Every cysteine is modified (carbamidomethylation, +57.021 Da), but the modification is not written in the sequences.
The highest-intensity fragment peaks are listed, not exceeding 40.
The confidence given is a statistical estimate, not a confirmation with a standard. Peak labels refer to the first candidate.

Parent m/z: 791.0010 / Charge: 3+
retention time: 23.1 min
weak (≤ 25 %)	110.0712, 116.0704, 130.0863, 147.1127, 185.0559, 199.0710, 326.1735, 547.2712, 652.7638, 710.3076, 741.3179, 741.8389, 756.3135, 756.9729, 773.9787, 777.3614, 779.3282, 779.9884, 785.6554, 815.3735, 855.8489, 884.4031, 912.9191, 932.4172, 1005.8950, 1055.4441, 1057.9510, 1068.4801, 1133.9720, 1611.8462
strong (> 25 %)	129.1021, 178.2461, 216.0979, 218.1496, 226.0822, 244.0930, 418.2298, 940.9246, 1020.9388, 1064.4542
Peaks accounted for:
- y1, 147.1127
- y2, 218.1496
- y4, 418.2298
- y5, 547.2712
- y7, 777.3614
- y9, 1068.4801
- y12^2, 741.8389
- y13^2, 815.3735
- y16^2, 940.9246
- y17^2, 1020.9388
- y18^2, 1064.4542
- b2, 244.0930
- b17^2, 1005.8950
- y1-18, 129.1021
- y1-17, 130.0863
- y16-17^2, 932.4172
- y18-18^2, 1055.4441
- b2-18, 226.0822
- a2, 216.0979
- imm. H, 110.0712
Peptide candidates:
#1 NESCGGHFREEYQTEEGE[Methyl]AK - 90%
Mods: methylation on E18 | Chemical formula: C97H143N29O39S | Theoretical neutral mass: 2369.9819 Da | Precursor mass error: -0.3 ppm | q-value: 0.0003 | Taxon: Prevotella intermedia | Neutral mass: 2369.981 Da | Stretches of unproven order: N1-E2, G5-H7, R9-E11, Y12-Q13, T14-E15

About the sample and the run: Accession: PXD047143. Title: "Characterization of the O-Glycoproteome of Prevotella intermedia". The sample was prepared from Prevotella intermedia ATCC 25611 = DSM 20706. Recorded for this sample: strain: ATCC 25611. Enzyme: trypsin. Data acquired on Orbitrap Fusion Lumos.